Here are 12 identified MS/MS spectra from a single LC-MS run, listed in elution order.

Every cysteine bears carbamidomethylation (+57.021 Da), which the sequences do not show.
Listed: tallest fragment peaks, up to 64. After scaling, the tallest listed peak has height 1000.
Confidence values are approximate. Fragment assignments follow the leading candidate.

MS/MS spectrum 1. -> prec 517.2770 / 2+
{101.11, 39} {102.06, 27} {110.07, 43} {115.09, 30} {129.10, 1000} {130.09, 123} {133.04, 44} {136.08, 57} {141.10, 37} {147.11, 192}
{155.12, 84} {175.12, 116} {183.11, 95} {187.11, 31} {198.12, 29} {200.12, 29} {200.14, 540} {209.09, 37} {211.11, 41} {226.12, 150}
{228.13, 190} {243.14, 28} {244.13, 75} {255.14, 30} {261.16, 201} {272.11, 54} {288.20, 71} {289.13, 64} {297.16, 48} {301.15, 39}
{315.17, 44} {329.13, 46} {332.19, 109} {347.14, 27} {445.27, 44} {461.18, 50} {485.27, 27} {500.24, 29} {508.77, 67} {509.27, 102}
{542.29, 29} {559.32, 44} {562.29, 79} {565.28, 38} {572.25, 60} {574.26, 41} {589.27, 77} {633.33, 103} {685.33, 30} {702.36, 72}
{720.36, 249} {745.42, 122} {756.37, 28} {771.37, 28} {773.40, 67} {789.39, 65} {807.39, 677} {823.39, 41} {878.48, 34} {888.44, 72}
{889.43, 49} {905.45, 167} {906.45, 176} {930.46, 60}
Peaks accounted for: 147.11 -> y1 +K | 261.16 -> y2 +N | 332.19 -> y3 +A | 445.27 -> y4 +L | 559.32 -> y5 +N | 745.42 -> y7 +SV | 905.45 -> y8 +C | 289.13 -> b2 +KC | 589.27 -> b5 +SVN | 702.36 -> b6 +L | 773.40 -> b7 +A | 129.10 -> y1-H2O | 130.09 -> y1-NH3 | 243.14 -> y2-H2O | 244.13 -> y2-NH3 | 315.17 -> y3-NH3 | 542.29 -> y5-NH3 | 888.44 -> y8-NH3 | 272.11 -> b2-NH3 | 572.25 -> b5-NH3 | 685.33 -> b6-NH3 | 756.37 -> b7-NH3 | 101.11 -> a1 | 508.77 -> precursor-NH3(2+) | 301.15 -> int SVN | 329.13 -> int CSV-H2O | 347.14 -> int CSV | 461.18 -> int CSVN | 133.04 -> imm C(cam) | 906.45 -> y8+i
Match: KCSVNLANK 0.99
PTMs: only the fixed ones
Calculated monoisotopic mass: 1032.5386 Da

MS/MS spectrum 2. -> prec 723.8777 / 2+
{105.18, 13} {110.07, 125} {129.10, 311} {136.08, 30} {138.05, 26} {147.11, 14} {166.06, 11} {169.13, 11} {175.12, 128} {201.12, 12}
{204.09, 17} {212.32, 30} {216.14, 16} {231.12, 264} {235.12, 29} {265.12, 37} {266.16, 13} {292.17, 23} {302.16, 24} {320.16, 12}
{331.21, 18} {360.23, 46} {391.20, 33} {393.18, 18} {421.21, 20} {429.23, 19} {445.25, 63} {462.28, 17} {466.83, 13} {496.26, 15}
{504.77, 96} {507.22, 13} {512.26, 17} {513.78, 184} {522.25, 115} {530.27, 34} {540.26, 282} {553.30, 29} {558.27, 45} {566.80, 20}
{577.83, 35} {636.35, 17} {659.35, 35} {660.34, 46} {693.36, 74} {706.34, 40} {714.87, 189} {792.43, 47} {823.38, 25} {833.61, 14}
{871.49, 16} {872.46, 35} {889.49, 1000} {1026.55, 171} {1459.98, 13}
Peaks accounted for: 175.12 -> y1 +R | 360.23 -> y3 +GK | 636.35 -> y5 +FE | 693.36 -> y6 +G | 792.43 -> y7 +V | 889.49 -> y8 +P | 445.25 -> y8(2+) | 1026.55 -> y9 +H | 513.78 -> y9(2+) | 577.83 -> y10(2+) +K | 659.35 -> y11(2+) +Y | 421.21 -> b3 +EYK | 558.27 -> b4 +H | 871.49 -> y8-H2O | 872.46 -> y8-NH3 | 504.77 -> y9-H2O(2+) | 540.26 -> b4-H2O | 265.12 -> a2 | 530.27 -> a4 | 714.87 -> precursor-H2O(2+) | 235.12 -> int HP | 266.16 -> int KH | 292.17 -> int YK | 429.23 -> int YKH | 110.07 -> imm H | 136.08 -> imm Y
Match: EYKHPVGFEGKR 0.99
PTMs: none
Calculated monoisotopic mass: 1445.7415 Da

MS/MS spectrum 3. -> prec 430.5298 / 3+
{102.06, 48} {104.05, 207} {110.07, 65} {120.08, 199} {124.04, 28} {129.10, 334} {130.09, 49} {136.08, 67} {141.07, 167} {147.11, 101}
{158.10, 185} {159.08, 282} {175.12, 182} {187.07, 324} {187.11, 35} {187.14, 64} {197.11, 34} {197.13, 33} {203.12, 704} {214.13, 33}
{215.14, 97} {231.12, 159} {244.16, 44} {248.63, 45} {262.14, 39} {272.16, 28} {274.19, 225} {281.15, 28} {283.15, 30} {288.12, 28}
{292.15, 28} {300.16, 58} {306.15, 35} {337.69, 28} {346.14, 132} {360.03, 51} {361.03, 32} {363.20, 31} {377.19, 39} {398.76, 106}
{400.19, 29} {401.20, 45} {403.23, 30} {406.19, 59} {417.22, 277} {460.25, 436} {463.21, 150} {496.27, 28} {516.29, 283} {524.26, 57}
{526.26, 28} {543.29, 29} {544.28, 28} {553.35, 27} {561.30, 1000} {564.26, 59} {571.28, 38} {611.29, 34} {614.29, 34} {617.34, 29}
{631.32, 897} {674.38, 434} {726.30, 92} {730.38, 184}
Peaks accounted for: 147.11 -> y1 +K | 262.14 -> y2 +D | 406.19 -> y4 +GS | 463.21 -> y5 +G | 564.26 -> y6 +T | 214.13 -> b2 +GR | 377.19 -> b3 +Y | 524.26 -> b4 +F | 611.29 -> b5 +S | 306.15 -> b5(2+) | 129.10 -> y1-H2O | 130.09 -> y1-NH3 | 197.11 -> b2-NH3 | 120.08 -> imm F | 136.08 -> imm Y
Match: GRYFSDTGGSDK 0.90
PTMs: none
Calculated monoisotopic mass: 1288.5684 Da

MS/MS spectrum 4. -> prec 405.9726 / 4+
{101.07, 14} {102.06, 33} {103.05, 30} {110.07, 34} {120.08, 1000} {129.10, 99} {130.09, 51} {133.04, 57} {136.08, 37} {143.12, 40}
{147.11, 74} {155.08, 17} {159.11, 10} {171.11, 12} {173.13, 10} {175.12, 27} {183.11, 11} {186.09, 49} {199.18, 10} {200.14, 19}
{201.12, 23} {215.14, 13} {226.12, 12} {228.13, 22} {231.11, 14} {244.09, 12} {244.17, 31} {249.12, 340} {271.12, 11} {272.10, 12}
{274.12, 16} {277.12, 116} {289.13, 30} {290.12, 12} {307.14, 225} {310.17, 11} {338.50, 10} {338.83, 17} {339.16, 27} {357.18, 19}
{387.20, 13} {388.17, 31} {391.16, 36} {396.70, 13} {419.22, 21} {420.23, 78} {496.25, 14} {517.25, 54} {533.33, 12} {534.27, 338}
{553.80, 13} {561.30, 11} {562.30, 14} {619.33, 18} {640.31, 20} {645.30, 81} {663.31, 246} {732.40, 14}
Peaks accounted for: 147.11 -> y1 +K | 244.17 -> y2 +P | 619.33 -> y5 +HTH | 310.17 -> y5(2+) | 553.80 -> y10(2+) | 215.14 -> b2 +IT | 129.10 -> y1-H2O | 130.09 -> y1-NH3 | 561.30 -> b11-H2O(2+) | 101.07 -> imm Q | 110.07 -> imm H
Match: ITTQASTSVIHTHPK 0.90
PTMs: none
Calculated monoisotopic mass: 1619.8631 Da

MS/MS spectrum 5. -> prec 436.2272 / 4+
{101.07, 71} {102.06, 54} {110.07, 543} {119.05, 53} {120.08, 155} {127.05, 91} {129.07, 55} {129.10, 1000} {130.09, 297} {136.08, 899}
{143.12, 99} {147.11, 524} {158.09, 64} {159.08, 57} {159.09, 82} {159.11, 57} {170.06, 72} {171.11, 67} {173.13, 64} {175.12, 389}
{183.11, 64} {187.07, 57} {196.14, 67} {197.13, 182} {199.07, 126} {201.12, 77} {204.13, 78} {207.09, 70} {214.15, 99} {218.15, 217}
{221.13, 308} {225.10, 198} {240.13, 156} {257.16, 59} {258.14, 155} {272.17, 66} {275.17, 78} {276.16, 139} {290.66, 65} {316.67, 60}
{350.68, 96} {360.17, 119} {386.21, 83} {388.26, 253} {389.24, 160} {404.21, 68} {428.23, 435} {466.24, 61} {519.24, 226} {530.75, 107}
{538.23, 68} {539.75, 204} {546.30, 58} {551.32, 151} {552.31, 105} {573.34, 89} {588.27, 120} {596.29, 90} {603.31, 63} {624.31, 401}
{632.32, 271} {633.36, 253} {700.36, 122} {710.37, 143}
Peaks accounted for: 147.11 -> y1 +K | 218.15 -> y2 +A | 388.26 -> y4 +GL | 551.32 -> y5 +Y | 225.10 -> b2 +HS | 539.75 -> b10(2+) | 360.17 -> b10(3+) | 596.29 -> b11(2+) +I | 129.10 -> y1-H2O | 130.09 -> y1-NH3 | 201.12 -> y2-NH3 | 700.36 -> y13-NH3(2+) | 207.09 -> b2-H2O | 530.75 -> b10-H2O(2+) | 404.21 -> int STSK | 538.23 -> int PSHTD | 110.07 -> imm H | 136.08 -> imm Y
Match: HSTSKPSHTDIYGLAK 0.90
PTMs: none
Calculated monoisotopic mass: 1740.8795 Da

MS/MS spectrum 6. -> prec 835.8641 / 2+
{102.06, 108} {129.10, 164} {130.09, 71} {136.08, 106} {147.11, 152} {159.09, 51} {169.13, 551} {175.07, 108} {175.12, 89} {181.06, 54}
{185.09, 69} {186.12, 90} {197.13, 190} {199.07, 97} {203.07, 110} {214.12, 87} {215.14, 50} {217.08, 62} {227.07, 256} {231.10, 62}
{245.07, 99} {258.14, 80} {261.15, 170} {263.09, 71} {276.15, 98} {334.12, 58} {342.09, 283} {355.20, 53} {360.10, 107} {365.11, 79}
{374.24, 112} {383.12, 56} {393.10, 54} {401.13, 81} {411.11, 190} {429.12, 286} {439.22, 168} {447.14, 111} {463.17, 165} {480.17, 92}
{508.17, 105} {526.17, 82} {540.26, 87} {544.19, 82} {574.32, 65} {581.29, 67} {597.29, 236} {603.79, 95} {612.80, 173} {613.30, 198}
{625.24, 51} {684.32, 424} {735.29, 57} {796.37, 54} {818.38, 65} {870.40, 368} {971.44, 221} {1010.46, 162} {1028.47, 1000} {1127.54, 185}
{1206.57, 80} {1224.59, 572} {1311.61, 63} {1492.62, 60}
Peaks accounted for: 147.11 -> y1 +K | 276.15 -> y2 +E | 439.22 -> y3 +Y | 540.26 -> y4 +T | 597.29 -> y5 +G | 684.32 -> y6 +S | 870.40 -> y7 +W | 971.44 -> y8 +T | 1028.47 -> y9 +G | 1127.54 -> y10 +V | 1224.59 -> y11 +P | 612.80 -> y11(2+) | 1311.61 -> y12 +S | 245.07 -> b2 +ED | 360.10 -> b3 +D | 447.14 -> b4 +S | 544.19 -> b5 +P | 129.10 -> y1-H2O | 130.09 -> y1-NH3 | 258.14 -> y2-H2O | 1010.46 -> y9-H2O | 1206.57 -> y11-H2O | 603.79 -> y11-H2O(2+) | 227.07 -> b2-H2O | 342.09 -> b3-H2O | 429.12 -> b4-H2O | 526.17 -> b5-H2O | 625.24 -> b6-H2O | 102.06 -> a1 | 217.08 -> a2 | 169.13 -> int PV-CO | 175.07 -> int DS-CO | 185.09 -> int SP | 197.13 -> int PV | 203.07 -> int DS | 355.20 -> int PVGT | 136.08 -> imm Y | 159.09 -> imm W | 613.30 -> y11(2+)+i
Match: EDDSPVGTWSGTYEK 0.99
PTMs: none
Calculated monoisotopic mass: 1669.7108 Da

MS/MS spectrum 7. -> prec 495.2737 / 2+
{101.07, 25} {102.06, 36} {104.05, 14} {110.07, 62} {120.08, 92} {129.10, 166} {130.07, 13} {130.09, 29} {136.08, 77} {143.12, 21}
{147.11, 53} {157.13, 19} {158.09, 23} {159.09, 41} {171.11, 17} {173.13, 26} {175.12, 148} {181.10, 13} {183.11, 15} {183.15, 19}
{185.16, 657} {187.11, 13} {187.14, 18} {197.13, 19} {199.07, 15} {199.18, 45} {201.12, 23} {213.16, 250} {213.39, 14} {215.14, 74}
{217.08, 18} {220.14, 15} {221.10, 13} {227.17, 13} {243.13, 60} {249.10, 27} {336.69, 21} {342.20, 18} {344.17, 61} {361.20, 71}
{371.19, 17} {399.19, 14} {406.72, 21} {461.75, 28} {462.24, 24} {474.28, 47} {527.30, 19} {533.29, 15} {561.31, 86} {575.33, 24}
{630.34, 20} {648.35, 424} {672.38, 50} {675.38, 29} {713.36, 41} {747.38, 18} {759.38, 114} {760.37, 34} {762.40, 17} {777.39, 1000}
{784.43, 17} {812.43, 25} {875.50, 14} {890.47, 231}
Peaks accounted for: 175.12 -> y1 +R | 361.20 -> y2 +W | 474.28 -> y3 +L | 561.31 -> y4 +S | 648.35 -> y5 +S | 777.39 -> y6 +E | 890.47 -> y7 +L | 213.16 -> b2 +VL | 342.20 -> b3 +E | 158.09 -> y1-NH3 | 344.17 -> y2-NH3 | 630.34 -> y5-H2O | 759.38 -> y6-H2O | 760.37 -> y6-NH3 | 185.16 -> a2 | 173.13 -> int SL-CO | 183.11 -> int SL-H2O | 199.07 -> int ES-H2O | 201.12 -> int SL | 215.14 -> int LE-CO | 217.08 -> int ES | 243.13 -> int LE | 102.06 -> imm E | 159.09 -> imm W
Match: VLESSLWR 0.99
PTMs: none
Calculated monoisotopic mass: 988.5342 Da

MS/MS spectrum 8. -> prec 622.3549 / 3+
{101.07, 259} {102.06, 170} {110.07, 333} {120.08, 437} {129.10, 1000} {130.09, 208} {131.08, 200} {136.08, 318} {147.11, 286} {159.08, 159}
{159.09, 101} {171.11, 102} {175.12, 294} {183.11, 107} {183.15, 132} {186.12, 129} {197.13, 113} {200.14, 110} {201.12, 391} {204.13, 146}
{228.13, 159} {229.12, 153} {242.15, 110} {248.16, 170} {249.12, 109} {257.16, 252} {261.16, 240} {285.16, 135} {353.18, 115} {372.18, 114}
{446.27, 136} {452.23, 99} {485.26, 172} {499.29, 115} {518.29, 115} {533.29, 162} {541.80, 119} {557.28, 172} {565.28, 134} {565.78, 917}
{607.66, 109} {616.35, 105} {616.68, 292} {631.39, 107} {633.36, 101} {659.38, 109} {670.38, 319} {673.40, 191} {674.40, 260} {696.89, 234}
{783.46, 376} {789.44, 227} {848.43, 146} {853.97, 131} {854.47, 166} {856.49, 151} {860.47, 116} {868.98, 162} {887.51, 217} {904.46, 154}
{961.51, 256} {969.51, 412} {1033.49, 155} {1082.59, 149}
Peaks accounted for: 147.11 -> y1 +K | 261.16 -> y2 +N | 131.08 -> y2(2+) | 518.29 -> y4 +KE | 969.51 -> y9 | 485.26 -> y9(2+) | 1082.59 -> y10 +I | 541.80 -> y10(2+) | 868.98 -> y16(2+) | 186.12 -> b2 +KG | 670.38 -> b6 | 783.46 -> b7 +L | 129.10 -> y1-H2O | 130.09 -> y1-NH3 | 372.18 -> y3-H2O | 533.29 -> y10-NH3(2+) | 860.47 -> y16-NH3(2+) | 616.35 -> precursor-H2O(3+) | 616.68 -> precursor-NH3(3+) | 228.13 -> int IGG | 102.06 -> imm E | 110.07 -> imm H
Match: KGLEELLIGGSHLKENK 0.99
PTMs: none
Calculated monoisotopic mass: 1864.0418 Da

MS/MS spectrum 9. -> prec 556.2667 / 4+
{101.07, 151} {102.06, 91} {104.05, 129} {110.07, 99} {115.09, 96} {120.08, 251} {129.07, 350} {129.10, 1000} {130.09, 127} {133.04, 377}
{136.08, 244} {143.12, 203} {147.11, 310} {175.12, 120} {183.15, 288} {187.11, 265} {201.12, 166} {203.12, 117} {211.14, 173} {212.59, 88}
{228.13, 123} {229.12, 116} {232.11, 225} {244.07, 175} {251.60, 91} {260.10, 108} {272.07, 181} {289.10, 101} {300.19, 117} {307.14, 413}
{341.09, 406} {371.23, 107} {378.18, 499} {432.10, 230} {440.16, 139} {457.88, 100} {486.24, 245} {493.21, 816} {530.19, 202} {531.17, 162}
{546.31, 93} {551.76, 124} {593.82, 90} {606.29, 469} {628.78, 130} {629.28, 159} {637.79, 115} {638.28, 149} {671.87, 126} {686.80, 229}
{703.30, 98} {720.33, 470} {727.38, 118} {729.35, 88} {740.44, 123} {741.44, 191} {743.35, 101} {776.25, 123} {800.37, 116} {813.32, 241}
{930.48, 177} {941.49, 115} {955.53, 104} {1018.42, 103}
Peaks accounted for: 147.11 -> y1 +K | 307.14 -> y2 +C | 378.18 -> y3 +A | 493.21 -> y4 +D | 606.29 -> y5 +L | 720.33 -> y6 +N | 930.48 -> y8 +PL | 289.10 -> b2 +QC | 129.10 -> y1-H2O | 130.09 -> y1-NH3 | 703.30 -> y6-NH3 | 272.07 -> b2-NH3 | 432.10 -> b3-NH3 | 530.19 -> b4-H2O | 531.17 -> b4-NH3 | 776.25 -> b6-H2O | 1018.42 -> b8-NH3 | 637.79 -> b10-H2O(2+) | 638.28 -> b10-NH3(2+) | 686.80 -> b11-NH3(2+) | 743.35 -> b12-NH3(2+) | 800.37 -> b13-NH3(2+) | 101.07 -> a1 | 551.76 -> precursor-H2O(4+) | 183.15 -> int PL-CO | 201.12 -> int LD-CO | 211.14 -> int PL | 228.13 -> int LN | 229.12 -> int LD | 232.11 -> int CV-CO | 260.10 -> int CV | 371.23 -> int LKE | 102.06 -> imm E | 104.05 -> imm M | 133.04 -> imm C(cam)
Match: QCCVMDKLKEPLNLDACK 0.90
PTMs: only the fixed ones
Calculated monoisotopic mass: 2221.0364 Da

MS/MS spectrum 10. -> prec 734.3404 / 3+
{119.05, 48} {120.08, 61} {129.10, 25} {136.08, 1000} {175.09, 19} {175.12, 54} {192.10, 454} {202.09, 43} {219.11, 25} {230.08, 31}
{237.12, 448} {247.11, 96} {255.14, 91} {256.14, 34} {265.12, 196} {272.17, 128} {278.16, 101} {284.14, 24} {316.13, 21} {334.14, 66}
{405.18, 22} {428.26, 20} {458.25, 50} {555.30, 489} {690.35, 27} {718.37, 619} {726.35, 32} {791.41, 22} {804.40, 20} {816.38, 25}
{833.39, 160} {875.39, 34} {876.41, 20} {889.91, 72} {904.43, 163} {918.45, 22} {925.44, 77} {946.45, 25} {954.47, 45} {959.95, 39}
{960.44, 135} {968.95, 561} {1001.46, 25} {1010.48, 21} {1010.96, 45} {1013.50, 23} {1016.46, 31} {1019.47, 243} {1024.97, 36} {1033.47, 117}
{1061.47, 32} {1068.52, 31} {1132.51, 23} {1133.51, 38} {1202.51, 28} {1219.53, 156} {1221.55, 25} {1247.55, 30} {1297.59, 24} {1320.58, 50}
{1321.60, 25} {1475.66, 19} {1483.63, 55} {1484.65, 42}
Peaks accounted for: 175.12 -> y1 +R | 272.17 -> y2 +P | 458.25 -> y3 +W | 555.30 -> y4 +P | 278.16 -> y4(2+) | 718.37 -> y5 +Y | 833.39 -> y6 +D | 904.43 -> y7 +A | 1019.47 -> y8 +D | 1133.51 -> y9 +N | 1247.55 -> y10 +N | 1475.66 -> y12 +VE | 816.38 -> y13(2+) +R | 889.91 -> y14(2+) +F | 925.44 -> y15(2+) +A | 968.95 -> y16(2+) +S | 265.12 -> b2 +YT | 726.35 -> b6 | 954.47 -> b8 +VE | 1068.52 -> b9 +N | 1297.59 -> b11 +ND | 1483.63 -> b13 +AD | 255.14 -> y2-NH3 | 959.95 -> y16-H2O(2+) | 960.44 -> y16-NH3(2+) | 1010.48 -> y17-H2O(2+) | 1010.96 -> y17-NH3(2+) | 247.11 -> b2-H2O | 334.14 -> b3-H2O | 405.18 -> b4-H2O | 237.12 -> a2 | 219.11 -> int AF | 256.14 -> int PW-CO | 284.14 -> int PW | 120.08 -> imm F | 136.08 -> imm Y
Match: YTSAFRVENNDADYPWPR 0.99
PTMs: none
Calculated monoisotopic mass: 2199.9974 Da

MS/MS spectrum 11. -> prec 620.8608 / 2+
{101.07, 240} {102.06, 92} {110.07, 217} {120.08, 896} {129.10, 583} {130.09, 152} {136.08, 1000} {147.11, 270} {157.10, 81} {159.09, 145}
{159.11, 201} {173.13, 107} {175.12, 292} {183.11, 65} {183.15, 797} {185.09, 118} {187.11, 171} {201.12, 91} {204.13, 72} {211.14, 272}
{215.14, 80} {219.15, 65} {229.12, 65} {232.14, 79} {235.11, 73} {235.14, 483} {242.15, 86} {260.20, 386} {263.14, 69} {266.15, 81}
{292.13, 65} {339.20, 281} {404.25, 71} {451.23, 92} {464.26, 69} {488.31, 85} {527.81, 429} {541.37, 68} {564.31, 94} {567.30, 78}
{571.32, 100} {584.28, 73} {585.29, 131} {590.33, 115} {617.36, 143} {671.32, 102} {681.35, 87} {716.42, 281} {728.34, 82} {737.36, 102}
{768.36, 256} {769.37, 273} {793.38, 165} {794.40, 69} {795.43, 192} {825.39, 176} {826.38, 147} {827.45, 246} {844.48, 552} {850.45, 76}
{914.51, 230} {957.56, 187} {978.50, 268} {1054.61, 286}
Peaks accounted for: 147.11 -> y1 +K | 260.20 -> y2 +L | 488.31 -> y4 +LD | 617.36 -> y5 +E | 716.42 -> y6 +V | 844.48 -> y7 +Q | 957.56 -> y8 +I | 1054.61 -> y9 +P | 527.81 -> y9(2+) | 187.11 -> b2 +VS | 129.10 -> y1-H2O | 130.09 -> y1-NH3 | 827.45 -> y7-NH3 | 266.15 -> b3-H2O | 159.11 -> a2 | 339.20 -> int PIQ | 101.07 -> imm Q | 102.06 -> imm E
Match: VSPIQVELDLK 0.99
PTMs: none
Calculated monoisotopic mass: 1239.7075 Da
Apparently also in the isolation window: VYGALM[Oxidation]WSLGK (2+, m/z 620.82): 204.13 -> y2 | 263.14 -> b2 | 404.25 -> y4 | 590.33 -> y5 | 850.45 -> y7 | 978.50 -> y9

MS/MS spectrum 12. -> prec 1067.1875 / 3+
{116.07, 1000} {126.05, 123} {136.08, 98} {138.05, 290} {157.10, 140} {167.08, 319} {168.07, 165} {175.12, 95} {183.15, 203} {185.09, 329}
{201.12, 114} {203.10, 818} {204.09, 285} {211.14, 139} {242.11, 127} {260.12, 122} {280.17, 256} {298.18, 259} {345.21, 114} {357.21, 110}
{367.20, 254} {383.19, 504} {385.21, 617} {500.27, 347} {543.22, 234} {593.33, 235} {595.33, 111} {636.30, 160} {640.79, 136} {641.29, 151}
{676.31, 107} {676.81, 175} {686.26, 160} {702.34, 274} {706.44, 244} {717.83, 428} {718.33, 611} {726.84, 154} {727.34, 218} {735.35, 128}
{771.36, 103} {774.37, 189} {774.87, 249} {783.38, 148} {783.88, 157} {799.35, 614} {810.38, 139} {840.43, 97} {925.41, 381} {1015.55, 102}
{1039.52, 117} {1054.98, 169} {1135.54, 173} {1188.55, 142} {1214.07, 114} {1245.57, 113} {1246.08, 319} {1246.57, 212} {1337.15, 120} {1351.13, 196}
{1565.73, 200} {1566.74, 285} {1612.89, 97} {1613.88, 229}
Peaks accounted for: 116.07 -> y1 +P | 203.10 -> y2 +S | 500.27 -> y5 +PSL | 686.26 -> b5 | 799.35 -> b6 +I | 640.79 -> b11(2+) | 676.31 -> b12(2+) +A | 726.84 -> b13(2+) +T | 1565.73 -> b14 +L | 783.38 -> b14(2+) | 1245.57 -> b23(2+) | 185.09 -> y2-H2O | 298.18 -> y3-H2O | 385.21 -> y4-H2O | 717.83 -> b13-H2O(2+) | 774.37 -> b14-H2O(2+) | 771.36 -> a6 | 357.21 -> int AATL | 383.19 -> int PGLD | 543.22 -> int PVGCE | 593.33 -> int PGLDPL | 136.08 -> imm Y | 641.29 -> b11(2+)+i | 676.81 -> b12(2+)+i | 718.33 -> b13-H2O(2+)+i | 727.34 -> b13(2+)+i | 774.87 -> b14-H2O(2+)+i | 783.88 -> b14(2+)+i | 1246.08 -> b23(2+)+i | 1566.74 -> b14+i
Match: YM[Oxidation]THHIPPSEAATLPVGCEPGLDPLPSLSP 0.90
PTMs: oxidation on M2
Calculated monoisotopic mass: 3198.5366 Da

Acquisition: Species of origin: Mus musculus. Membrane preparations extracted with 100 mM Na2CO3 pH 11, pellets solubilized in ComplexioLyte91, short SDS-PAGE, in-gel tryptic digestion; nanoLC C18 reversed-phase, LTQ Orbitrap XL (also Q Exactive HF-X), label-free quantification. Experimental condition: genotype: wild type; material: bladder; extract: integral membrane fraction (carbonate-extracted); time: adult. Cleaved with trypsin.